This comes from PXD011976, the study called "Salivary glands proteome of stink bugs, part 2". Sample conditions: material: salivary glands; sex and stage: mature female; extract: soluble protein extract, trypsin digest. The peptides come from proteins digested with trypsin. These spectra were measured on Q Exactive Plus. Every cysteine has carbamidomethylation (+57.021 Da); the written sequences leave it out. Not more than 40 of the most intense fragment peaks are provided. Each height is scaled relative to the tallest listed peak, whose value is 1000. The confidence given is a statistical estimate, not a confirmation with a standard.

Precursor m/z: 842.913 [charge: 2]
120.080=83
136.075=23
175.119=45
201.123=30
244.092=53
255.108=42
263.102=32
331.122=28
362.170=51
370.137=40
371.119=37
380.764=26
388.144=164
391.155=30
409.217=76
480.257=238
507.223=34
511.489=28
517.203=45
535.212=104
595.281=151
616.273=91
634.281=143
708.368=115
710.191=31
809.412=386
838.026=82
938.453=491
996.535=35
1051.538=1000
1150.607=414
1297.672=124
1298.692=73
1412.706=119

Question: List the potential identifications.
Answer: GSQDFVLETLDASFR (confidence 99%)

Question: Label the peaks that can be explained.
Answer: 120.080 is imm(F); 175.119 is y1; 244.092 is internal QD; 255.108 is b3-H2O; 263.102 is internal DF; 331.122 is internal SQD; 362.170 is internal DFV; 370.137 is b4-H2O; 371.119 is b4-NH3; 388.144 is b4; 409.217 is y3; 480.257 is y4; 517.203 is b5-H2O; 535.212 is b5; 595.281 is y5; 616.273 is b6-H2O; 634.281 is b6; 708.368 is y6; 809.412 is y7; 938.453 is y8; 1051.538 is y9; 1150.607 is y10; 1297.672 is y11; 1412.706 is y12

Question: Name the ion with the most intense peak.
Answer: For m/z 1051.538, the assignment is y9: the last 9 residues (LETLDASFR), charge 1+.

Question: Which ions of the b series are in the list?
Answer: b4, b5 and b6.

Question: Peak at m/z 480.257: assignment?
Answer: The m/z 480.257 peak is y4, meaning the last 4 residues (ASFR), charge 1+.

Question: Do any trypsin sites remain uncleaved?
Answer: None.